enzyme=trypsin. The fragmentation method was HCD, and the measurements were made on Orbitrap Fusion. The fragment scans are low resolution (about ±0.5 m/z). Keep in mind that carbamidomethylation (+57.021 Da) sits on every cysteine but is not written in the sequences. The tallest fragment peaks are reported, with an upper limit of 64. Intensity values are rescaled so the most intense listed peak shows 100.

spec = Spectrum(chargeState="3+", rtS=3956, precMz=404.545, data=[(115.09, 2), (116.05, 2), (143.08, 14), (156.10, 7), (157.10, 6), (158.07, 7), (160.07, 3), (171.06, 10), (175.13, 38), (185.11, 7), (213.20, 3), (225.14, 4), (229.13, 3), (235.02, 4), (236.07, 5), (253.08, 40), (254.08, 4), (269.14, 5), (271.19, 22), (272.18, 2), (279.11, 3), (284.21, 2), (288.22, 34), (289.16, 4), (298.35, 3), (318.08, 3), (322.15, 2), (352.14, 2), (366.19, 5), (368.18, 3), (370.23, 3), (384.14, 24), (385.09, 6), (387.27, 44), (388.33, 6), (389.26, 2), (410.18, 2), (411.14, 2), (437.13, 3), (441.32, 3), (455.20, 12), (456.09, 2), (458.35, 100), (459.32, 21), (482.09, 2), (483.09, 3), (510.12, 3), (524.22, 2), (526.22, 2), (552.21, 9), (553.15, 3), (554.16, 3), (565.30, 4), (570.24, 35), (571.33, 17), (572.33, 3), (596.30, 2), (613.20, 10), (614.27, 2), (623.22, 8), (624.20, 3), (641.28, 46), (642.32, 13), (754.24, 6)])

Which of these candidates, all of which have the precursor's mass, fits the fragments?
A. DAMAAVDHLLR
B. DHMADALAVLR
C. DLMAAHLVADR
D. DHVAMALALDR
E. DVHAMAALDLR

(B)

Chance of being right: 0.99
Explained peaks:
158.07,y1-NH3
175.13,y1
225.14,a2
253.08,b2
271.19,y2-NH3
288.22,y2
384.14,b3
385.09,b3 isotope
387.27,y3
388.33,y3 isotope
437.13,b4-H2O
441.32,y4-NH3
455.20,b4
456.09,b4 isotope
458.35,y4
459.32,y4 isotope
552.21,b5-H2O
553.15,b5-H2O isotope
570.24,b5
613.20,a6
623.22,b6-H2O
624.20,b6-H2O isotope
641.28,b6
642.32,b6 isotope
754.24,b7